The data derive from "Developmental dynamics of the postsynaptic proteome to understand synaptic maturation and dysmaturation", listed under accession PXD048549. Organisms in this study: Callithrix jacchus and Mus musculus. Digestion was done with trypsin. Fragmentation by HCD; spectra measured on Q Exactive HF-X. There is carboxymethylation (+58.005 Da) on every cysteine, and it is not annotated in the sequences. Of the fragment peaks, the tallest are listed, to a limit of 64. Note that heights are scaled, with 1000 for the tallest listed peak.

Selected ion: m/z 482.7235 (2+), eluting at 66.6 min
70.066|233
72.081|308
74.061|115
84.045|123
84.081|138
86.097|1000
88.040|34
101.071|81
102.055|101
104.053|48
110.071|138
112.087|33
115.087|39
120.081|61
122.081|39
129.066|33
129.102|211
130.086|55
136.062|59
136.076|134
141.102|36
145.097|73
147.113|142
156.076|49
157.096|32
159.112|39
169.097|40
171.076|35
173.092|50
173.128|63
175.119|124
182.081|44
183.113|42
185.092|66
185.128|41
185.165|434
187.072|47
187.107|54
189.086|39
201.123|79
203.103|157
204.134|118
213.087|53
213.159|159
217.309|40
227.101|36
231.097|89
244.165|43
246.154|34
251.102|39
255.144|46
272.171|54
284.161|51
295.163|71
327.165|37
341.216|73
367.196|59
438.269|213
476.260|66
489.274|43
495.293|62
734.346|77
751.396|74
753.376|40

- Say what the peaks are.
  - immonium P, 70.066
- a1, 74.061
- immonium E-H2O, 84.045
- immonium E, 102.055
- immonium R-NH3, 112.087
- immonium F, 120.081
- y1, 175.119
- a2, 203.103
- b2-H2O, 213.087
- b2, 231.097
- y2-NH3, 255.144
- y2, 272.171
- y4, 476.260
- y6, 734.346

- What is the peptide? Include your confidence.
  - TEEEGFPR: 99%

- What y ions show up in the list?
  y1, y2, y4 and y6.

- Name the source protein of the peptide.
  Versican core protein (VCAN, F7ECL4, Callithrix jacchus), residues 717 to 724.

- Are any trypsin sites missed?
  It has none.